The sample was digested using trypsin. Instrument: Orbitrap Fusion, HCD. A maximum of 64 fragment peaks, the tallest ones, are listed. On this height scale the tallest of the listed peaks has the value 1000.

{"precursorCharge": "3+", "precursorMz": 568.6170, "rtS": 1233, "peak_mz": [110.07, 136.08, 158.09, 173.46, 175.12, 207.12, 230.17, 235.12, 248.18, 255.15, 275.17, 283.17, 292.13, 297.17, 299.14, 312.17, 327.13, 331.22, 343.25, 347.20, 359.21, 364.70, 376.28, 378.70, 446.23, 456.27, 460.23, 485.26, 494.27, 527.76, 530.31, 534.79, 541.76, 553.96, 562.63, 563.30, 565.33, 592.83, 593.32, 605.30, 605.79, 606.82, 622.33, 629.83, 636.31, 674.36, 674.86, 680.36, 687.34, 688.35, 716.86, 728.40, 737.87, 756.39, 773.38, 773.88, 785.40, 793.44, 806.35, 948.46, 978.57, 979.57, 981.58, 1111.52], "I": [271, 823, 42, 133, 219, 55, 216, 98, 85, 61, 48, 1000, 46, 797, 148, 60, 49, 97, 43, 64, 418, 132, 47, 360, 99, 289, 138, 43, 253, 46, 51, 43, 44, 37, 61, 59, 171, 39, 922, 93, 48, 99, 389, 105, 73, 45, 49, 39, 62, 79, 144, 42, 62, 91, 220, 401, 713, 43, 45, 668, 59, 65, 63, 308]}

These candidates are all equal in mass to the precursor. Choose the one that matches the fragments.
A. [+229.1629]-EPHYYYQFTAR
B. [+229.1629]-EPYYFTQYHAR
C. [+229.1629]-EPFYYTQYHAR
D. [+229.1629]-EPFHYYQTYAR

A
The counts of b and y ions that match are 16 for A, 3 for B, 3 for C and 3 for D.

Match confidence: 99%
Assigned peaks: 175.12 y1, 347.20 y3, 494.27 y4, 622.33 y5, 785.40 y6, 948.46 y7, 1111.52 y8, 359.21 b1, 456.27 b2, 593.32 b3, 297.17 b3^2+, 756.39 b4, 378.70 b4^2+, 460.23 b5^2+, 541.76 b6^2+, 605.79 b7^2+, 158.09 y1-17, 605.30 y5-17, 331.22 a1, 565.33 a3, 728.40 a4, 207.12 internal-PH-28, 235.12 internal-PH, 292.13 internal-YQ, 299.14 internal-YY-28, 327.13 internal-YY, 110.07 Imm-H, 136.08 Imm-Y, 230.17 cleaved tag